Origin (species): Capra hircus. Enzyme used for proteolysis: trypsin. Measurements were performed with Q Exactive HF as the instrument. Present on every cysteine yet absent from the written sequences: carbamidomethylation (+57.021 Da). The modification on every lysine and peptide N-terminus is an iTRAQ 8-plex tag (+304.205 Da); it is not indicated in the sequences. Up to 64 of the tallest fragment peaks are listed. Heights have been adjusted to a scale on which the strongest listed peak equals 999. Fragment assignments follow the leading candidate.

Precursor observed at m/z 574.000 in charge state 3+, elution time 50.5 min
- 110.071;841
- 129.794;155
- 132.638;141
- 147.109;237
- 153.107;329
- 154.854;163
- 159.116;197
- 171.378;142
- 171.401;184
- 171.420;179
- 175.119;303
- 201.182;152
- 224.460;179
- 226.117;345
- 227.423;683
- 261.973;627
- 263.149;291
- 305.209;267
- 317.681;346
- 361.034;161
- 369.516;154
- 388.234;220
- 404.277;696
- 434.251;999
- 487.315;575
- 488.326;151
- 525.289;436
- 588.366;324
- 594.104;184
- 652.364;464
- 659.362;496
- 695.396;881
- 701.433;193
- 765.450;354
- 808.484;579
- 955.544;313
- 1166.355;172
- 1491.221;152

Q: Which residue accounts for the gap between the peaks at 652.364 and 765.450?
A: The match is leucine or isoleucine (L/I): gap 113.086, residue mass 113.084.

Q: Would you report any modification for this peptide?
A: Yes, this peptide has oxidation on M3.

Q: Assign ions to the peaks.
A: 175.119 [y(1)]; 388.234 [y(3)]; 525.289 [y(4)]; 263.149 [y(4)++]; 695.396 [y(6)]; 808.484 [y(7)]; 955.544 [y(8)]; 404.277 [b(1)]; 652.364 [b(3)]; 765.450 [b(4)]; 487.315 [b(2)-H2O]; 588.366 [b(3)-CH4SO]; 110.071 [H immonium]

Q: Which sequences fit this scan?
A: VTM(ox)LFLGLHNVR [99%]

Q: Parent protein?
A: Aspartate--tRNA ligase, cytoplasmic (DARS1, A0A452E6J2), residues 476 to 487; number of other genes with the same peptide: 1.

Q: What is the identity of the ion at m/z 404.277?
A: The signal at m/z 404.277 is annotated b(1): the first residue (V), charge 1+.

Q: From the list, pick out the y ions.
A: y1, y3, y4, y6, y7 and y8.

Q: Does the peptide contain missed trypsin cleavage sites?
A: Missed sites: 0.